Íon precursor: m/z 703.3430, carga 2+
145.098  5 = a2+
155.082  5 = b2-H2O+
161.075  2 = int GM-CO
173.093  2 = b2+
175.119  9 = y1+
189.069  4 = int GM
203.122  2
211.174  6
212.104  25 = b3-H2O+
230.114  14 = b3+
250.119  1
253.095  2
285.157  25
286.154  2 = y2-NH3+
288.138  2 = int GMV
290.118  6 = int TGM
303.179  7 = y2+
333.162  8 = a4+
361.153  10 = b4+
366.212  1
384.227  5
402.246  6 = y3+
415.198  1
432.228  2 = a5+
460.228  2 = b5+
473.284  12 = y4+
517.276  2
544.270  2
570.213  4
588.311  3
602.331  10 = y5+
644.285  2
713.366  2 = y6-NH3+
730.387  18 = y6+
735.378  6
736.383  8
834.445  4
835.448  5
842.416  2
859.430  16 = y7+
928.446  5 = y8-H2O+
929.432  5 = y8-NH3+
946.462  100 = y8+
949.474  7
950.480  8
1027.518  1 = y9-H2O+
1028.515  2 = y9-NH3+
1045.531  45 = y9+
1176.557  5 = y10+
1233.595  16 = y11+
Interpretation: ATGMVSEQEAVQR
Estimated probability: 0.99
Monoisotopic mass: 1404.6667 Da | Error: +3.4 ppm | Share of listed intensity explained: 79% | Backbone bonds with an ion: 11 of 12 | Source protein: Peptidyl-prolyl cis-trans isomerase, hypothetical (BruAb1_0703, Q57E56) | Protein positions: 148-160 | Protein's organism: Brucella abortus | Precursor neutral mass: 1404.671 Da | Residues the ladder does not order: A1-T2
Probably mixed in: TSEHDVFAGPSTR, charge 2, m/z 702.33; its peaks: 517.276 is y5+; 570.213 is b5+; 588.311 is y6+; 735.378 is y7+; 834.445 is y8+; 949.474 is y9+

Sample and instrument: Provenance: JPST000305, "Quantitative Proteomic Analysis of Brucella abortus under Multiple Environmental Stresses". The sample was taken from Brucella abortus. Sample conditions: strain: 104-M; material: cells. Digested with trypsin. Instrument | Q Exactive.